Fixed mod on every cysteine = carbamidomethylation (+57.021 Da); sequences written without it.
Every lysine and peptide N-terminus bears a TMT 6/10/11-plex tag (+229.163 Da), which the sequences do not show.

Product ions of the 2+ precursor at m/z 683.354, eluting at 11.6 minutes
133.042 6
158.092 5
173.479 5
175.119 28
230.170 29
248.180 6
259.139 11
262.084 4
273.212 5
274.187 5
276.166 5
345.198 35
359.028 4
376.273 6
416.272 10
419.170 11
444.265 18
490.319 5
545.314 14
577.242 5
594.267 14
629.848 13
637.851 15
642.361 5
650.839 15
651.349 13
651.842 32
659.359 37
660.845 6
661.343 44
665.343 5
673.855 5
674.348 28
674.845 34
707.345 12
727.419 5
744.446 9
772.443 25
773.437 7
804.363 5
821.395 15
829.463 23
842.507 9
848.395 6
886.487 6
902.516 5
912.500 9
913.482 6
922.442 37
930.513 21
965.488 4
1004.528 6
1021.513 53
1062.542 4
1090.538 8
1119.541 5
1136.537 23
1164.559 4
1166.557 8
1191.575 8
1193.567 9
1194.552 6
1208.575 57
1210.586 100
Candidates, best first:
1. DVTNLGTCTR: 99%
Explained intensity: 55%
Cleavages seen: 9 of 9
Species: Chlamydomonas reinhardtii
Order not fixed by the main ion series: none
Matched peaks:
1021.513 → y9
922.442 → y8
659.359 → b4
345.198 → b1
674.845 → prec-NH3²⁺
230.170 → tag ion
175.119 → y1
674.348 → prec-H2O²⁺
772.443 → b5
829.463 → b6
930.513 → b7
444.265 → b2
821.395 → y7
594.267 → y5
545.314 → b3
707.345 → y6
419.170 → y3-NH3
259.139 → y2-NH3
416.272 → a2
744.446 → a5
912.500 → b7-H2O
1191.575 → b9
1090.538 → b8
133.042 → immonium C(cam)
913.482 → b7-NH3
158.092 → y1-NH3
804.363 → y7-NH3
276.166 → y2
577.242 → y5-NH3
902.516 → a7
1062.542 → a8
262.084 → internal TC

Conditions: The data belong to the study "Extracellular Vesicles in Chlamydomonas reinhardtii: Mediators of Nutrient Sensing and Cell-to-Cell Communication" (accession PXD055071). The analysed material came from Chlamydomonas reinhardtii. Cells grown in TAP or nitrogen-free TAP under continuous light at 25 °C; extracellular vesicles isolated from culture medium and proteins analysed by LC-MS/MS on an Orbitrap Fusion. Proteins were subjected to digestion with trypsin. Instrument: Orbitrap Fusion, HCD.